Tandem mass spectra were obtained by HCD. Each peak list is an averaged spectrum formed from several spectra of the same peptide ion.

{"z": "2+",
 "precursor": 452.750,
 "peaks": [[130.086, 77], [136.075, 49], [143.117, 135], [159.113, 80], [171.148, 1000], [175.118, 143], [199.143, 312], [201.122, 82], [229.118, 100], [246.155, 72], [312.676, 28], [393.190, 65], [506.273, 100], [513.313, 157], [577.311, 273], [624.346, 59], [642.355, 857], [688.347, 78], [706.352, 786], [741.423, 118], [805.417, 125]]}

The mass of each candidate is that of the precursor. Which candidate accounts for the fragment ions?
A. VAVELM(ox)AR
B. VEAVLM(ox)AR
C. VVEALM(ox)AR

Selected: C, VVEALM(ox)AR. The b and y ion matches total 5 for A, 6 for B and 8 for C.

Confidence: near certain
Fragment ions:
171.148 a2
175.118 y1
199.143 b2
201.122 internal VE-28
229.118 internal VE
246.155 y2
393.190 y3
506.273 y4
513.313 y5-64
577.311 y5
642.355 y6-64
688.347 y6-18
706.352 y6
741.423 y7-64
805.417 y7